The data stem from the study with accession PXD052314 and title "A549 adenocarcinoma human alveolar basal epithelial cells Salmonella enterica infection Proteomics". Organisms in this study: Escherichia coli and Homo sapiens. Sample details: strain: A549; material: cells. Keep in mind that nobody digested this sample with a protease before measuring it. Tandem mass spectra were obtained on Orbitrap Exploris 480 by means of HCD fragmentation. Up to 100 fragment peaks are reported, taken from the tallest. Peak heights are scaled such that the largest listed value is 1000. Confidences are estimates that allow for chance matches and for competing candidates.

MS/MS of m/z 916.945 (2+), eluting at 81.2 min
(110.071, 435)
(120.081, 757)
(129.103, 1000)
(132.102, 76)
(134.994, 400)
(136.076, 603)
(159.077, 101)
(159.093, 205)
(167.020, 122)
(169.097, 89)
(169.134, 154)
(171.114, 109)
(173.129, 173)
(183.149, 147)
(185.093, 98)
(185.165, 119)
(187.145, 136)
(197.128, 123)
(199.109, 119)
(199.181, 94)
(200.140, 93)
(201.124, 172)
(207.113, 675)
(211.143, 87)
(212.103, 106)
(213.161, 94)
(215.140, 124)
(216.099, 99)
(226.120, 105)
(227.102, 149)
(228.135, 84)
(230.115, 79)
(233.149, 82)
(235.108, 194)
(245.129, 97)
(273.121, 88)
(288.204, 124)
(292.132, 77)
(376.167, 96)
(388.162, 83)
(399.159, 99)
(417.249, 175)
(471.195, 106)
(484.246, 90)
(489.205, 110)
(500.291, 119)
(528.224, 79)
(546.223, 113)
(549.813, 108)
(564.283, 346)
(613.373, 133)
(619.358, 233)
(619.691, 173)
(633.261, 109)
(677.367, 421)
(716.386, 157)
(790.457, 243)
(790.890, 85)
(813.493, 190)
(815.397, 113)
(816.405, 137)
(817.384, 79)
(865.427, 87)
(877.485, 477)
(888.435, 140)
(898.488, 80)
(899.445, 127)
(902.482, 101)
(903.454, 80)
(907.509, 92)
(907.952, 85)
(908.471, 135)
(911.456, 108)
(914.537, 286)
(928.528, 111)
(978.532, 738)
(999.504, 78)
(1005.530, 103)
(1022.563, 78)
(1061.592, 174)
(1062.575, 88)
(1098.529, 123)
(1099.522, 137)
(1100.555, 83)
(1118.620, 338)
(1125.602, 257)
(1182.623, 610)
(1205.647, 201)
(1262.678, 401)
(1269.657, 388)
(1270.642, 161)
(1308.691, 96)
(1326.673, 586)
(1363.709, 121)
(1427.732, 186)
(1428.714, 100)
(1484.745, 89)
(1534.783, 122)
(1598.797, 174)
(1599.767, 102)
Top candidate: SFGGGTGSGFTSLLM(+15.99)ERL
Estimated confidence: firm
Close rivals: nothing close
Modifications: oxidation on M15
Formula: C79H125N21O27S
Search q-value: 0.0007
Order taken from the database: S1-F2
Fragment matches: 132.10 -> y1, 288.20 -> y2, 417.25 -> y3, 564.28 -> y4, 677.37 -> y5, 790.46 -> y6, 877.49 -> y7, 978.53 -> y8, 1125.60 -> y9, 1182.62 -> y10, 1269.66 -> y11, 1326.67 -> y12, 1427.73 -> y13, 1484.75 -> y14, 1598.80 -> y16, 235.11 -> b2, 292.13 -> b3, 613.37 -> y5-CH4SO, 914.54 -> y8-CH4SO, 1118.62 -> y10-CH4SO, 1262.68 -> y12-CH4SO, 1534.78 -> y16-CH4SO, 790.89 -> y16-H2O^2, 388.16 -> b5-H2O, 633.26 -> b8-H2O, 207.11 -> a2, 907.95 -> precursor-H2O^2, 216.10 -> int. GGT, 273.12 -> int. GGGT, 120.08 -> F immonium